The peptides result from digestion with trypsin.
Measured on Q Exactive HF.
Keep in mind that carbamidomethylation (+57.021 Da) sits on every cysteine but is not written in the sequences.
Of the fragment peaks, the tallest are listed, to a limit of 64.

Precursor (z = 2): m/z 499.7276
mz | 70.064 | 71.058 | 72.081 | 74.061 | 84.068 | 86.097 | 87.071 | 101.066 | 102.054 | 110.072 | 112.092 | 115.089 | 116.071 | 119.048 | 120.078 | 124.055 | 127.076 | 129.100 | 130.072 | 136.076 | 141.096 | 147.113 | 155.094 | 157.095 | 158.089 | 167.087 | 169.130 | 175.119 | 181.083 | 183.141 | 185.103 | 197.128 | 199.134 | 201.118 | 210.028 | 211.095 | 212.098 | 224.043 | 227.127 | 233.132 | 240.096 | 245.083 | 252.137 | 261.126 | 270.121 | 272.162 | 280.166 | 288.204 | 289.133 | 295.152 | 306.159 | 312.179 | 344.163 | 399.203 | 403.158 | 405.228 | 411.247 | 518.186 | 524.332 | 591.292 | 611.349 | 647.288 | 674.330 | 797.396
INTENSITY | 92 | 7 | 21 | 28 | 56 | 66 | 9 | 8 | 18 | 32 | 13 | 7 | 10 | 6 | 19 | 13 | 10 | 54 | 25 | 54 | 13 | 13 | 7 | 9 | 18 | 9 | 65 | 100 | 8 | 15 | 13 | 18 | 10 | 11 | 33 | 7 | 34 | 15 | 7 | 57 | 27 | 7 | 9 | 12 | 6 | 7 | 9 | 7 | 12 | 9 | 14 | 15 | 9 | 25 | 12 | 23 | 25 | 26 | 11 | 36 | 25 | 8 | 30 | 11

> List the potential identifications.
M[Oxidation]LM[Oxidation]GEVMR
Confidence: firm
Competing matches: none found

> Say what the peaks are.
y1 at 175.119; imm. L/I at 86.097; a2 at 233.132; y5 at 591.292; y6-CH4SO at 674.330; y3 at 405.228; imm. V at 72.081; b2-CH4SO at 197.128; imm. E at 102.054; y2 at 306.159; y2-NH3 at 289.133; b2 at 261.126; b3-CH4SO at 344.163